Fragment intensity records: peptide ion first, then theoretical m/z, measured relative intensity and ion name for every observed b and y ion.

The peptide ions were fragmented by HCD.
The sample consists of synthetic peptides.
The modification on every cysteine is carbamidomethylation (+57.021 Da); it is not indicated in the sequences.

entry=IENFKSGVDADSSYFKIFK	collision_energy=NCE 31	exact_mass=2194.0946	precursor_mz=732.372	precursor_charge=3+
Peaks
147.113 (350) y1
243.134 (999) b2
294.181 (360) y2
407.265 (160) y3
423.250 (60) y6(2+)
466.766 (150) y7(2+)
510.282 (190) y8(2+)
535.360 (140) y4
567.795 (90) y9(2+)
603.314 (110) y10(2+)
632.340 (160) b5
660.827 (200) y11(2+)
682.429 (320) y5
710.361 (100) y12(2+)
719.372 (90) b6
738.872 (220) y13(2+)
782.388 (829) y14(2+)
845.492 (310) y6
875.462 (100) b8
919.970 (70) y16(2+)
932.524 (300) y7
951.468 (80) b17(2+)
976.991 (639) y17(2+)
990.489 (70) b9
1019.556 (400) y8
1041.513 (300) y18(2+)
1134.583 (320) y9
1205.620 (190) y10
1320.647 (190) y11
1563.769 (140) y14

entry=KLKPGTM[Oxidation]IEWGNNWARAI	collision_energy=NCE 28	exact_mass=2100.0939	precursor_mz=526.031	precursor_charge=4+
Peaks
132.102 (80) y1
203.139 (20) y2
242.186 (60) b2
308.682 (60) y5(2+)
359.240 (210) y3
365.703 (20) y6(2+)
370.281 (60) b3
386.723 (40) b7(2+)
430.277 (999) y4
443.265 (50) b8(2+)
495.922 (30) b13(3+)
507.786 (180) b9(2+)
600.826 (80) b10(2+)
616.357 (280) y5
629.337 (150) b11(2+)
633.661 (20) b16(3+)
657.340 (20) b17(3+)
686.358 (190) b12(2+)
730.399 (110) y6
743.380 (260) b13(2+)
844.442 (10) y7
1014.565 (30) b9

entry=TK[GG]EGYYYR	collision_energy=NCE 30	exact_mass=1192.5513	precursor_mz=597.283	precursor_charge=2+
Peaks
175.119 (60) y1
338.182 (70) y2
344.193 (140) b2
473.235 (120) b3
501.246 (100) y3
546.759 (140) y7(2+)
664.309 (60) y4
693.320 (20) b5
721.330 (480) y5
850.373 (999) y6
856.384 (20) b6
1092.511 (30) y7

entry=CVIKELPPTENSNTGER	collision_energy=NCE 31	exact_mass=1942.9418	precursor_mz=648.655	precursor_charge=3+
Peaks
175.119 (130) y1
181.095 (20) y3(2+)
260.106 (579) b2
361.183 (140) y3
372.210 (60) b6(2+)
373.190 (210) b3
420.736 (290) b7(2+)
462.231 (180) y4
469.262 (30) b8(2+)
501.285 (60) b4
552.749 (150) y10(2+)
576.274 (310) y5
601.276 (999) y11(2+)
630.328 (300) b5
663.306 (450) y6
743.412 (999) b6
777.349 (779) y7
786.387 (20) y14(2+)
840.465 (120) b7
842.929 (60) y15(2+)
906.391 (480) y8
1007.439 (370) y9
1038.565 (50) b9
1104.492 (519) y10
1201.544 (130) y11

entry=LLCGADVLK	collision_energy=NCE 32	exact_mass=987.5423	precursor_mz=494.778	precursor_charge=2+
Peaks
147.113 (120) y1
227.175 (300) b2
260.197 (140) y2
359.265 (140) y3
381.694 (240) y7(2+)
387.206 (50) b3
438.236 (100) y8(2+)
474.292 (70) y4
545.329 (50) y5
602.351 (410) y6
729.360 (10) b7
762.381 (999) y7
875.466 (160) y8

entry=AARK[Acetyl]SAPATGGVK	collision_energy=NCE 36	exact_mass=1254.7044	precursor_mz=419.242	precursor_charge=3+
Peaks
143.081 (80) b2
147.113 (370) y1
235.148 (30) b4(2+)
246.181 (120) y2
278.664 (110) b5(2+)
299.183 (210) b3
303.203 (160) y3
314.182 (40) b6(2+)
315.184 (340) y7(2+)
360.224 (400) y4
362.709 (20) b7(2+)
461.272 (689) y5
469.288 (150) b4
532.309 (699) y6
556.320 (649) b5
557.322 (140) y11(2+)
592.841 (20) y12(2+)
627.357 (519) b6
629.362 (999) y7
700.399 (30) y8

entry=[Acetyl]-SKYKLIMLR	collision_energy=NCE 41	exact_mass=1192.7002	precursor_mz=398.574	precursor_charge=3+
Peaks
175.119 (999) y1
210.125 (50) y3(2+)
211.108 (40) b3(2+)
258.145 (80) b2
288.203 (330) y2
419.243 (899) y3
421.208 (110) b3
532.328 (500) y4
549.303 (30) b4
645.412 (300) y5
662.387 (40) b5
773.507 (100) y6

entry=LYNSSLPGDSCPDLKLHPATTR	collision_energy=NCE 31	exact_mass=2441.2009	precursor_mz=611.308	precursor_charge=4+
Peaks
175.119 (50) y1
273.156 (60) y5(2+)
276.167 (10) y2
277.155 (150) b2
341.685 (20) y6(2+)
377.214 (20) y3
391.198 (50) b3
398.227 (20) y7(2+)
416.907 (40) y11(3+)
448.251 (20) y4
462.275 (20) y8(2+)
470.250 (20) y12(3+)
478.230 (20) b4
499.261 (20) y13(3+)
518.817 (110) y9(2+)
545.304 (290) y5
556.611 (10) y15(3+)
565.262 (20) b5
576.330 (20) y10(2+)
588.961 (999) y16(3+)
624.857 (300) y11(2+)
626.656 (90) y17(3+)
678.346 (30) b6
682.363 (120) y6
704.872 (50) y12(2+)
722.692 (10) y20(3+)
748.388 (120) y13(2+)
795.447 (70) y7
805.901 (50) y14(2+)
834.412 (160) y15(2+)
882.939 (809) y16(2+)
923.542 (20) y8
939.481 (30) y17(2+)
982.997 (30) y18(2+)
1036.626 (20) y9
1083.534 (10) y20(2+)
1248.706 (30) y11

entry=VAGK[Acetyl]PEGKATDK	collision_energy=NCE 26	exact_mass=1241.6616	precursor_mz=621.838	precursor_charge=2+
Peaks
147.113 (30) y1
171.113 (70) b2
228.134 (100) b3
262.140 (20) y2
363.187 (20) y3
398.240 (390) b4
423.222 (40) y8(2+)
434.225 (20) y4
508.275 (60) y9(2+)
536.785 (320) y10(2+)
548.785 (10) b11(2+)
572.304 (230) y11(2+)
619.341 (40) y6
624.335 (10) b6
748.384 (20) y7
809.452 (10) b8
845.436 (999) y8
880.489 (20) b9
981.536 (20) b10
1015.542 (10) y9
1072.563 (90) y10
1096.563 (50) b11
1143.600 (10) y11

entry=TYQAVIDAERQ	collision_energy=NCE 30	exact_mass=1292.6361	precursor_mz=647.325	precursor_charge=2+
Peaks
147.076 (230) y1
303.178 (90) y2
366.188 (20) y6(2+)
393.177 (150) b3
432.220 (70) y3
464.214 (160) b4
503.257 (290) y4
563.282 (80) b5
618.284 (549) y5
731.368 (999) y6
830.437 (739) y7
901.474 (669) y8
1147.574 (50) b10

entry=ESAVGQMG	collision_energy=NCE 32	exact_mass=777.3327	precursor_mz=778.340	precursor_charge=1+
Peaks
207.080 (410) y2
217.082 (140) b2
288.119 (999) b3
335.138 (190) y3
387.187 (380) b4
444.209 (170) b5

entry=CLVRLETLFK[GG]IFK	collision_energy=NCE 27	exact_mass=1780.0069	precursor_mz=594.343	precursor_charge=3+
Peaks
147.113 (240) y1
274.122 (260) b2
294.181 (240) y2
386.213 (330) b6(2+)
398.739 (220) y5(2+)
436.737 (270) b7(2+)
455.281 (150) y6(2+)
505.805 (100) y7(2+)
649.403 (420) y4
704.919 (190) y10(2+)
754.453 (999) y11(2+)
771.418 (230) b6
796.472 (999) y5
872.466 (450) b7
909.556 (200) y6
985.550 (320) b8
1010.603 (180) y7
1132.618 (170) b9

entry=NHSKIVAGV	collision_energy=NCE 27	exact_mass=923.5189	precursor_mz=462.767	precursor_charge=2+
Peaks
118.086 (290) y1
175.108 (569) y2
246.145 (410) y3
252.109 (999) b2
339.141 (120) b3
340.198 (100) b6(2+)
345.213 (110) y4
375.716 (350) b7(2+)
404.227 (220) b8(2+)
405.745 (739) y8(2+)
467.236 (130) b4
580.320 (210) b5
586.392 (120) y6
673.424 (989) y7
679.389 (539) b6
750.426 (330) b7
807.447 (130) b8

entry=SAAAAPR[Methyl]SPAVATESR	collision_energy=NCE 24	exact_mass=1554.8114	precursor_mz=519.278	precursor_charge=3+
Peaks
159.076 (240) b2
230.114 (170) b3
262.151 (20) y2
282.143 (10) y5(2+)
301.151 (90) b4
372.188 (60) b5
391.194 (20) y3
492.241 (60) y4
497.277 (20) b11(2+)
563.278 (90) y5
592.823 (719) y11(2+)
628.341 (460) y12(2+)
662.347 (30) y6
663.860 (639) y13(2+)
699.378 (999) y14(2+)
734.897 (30) y15(2+)
894.479 (30) b10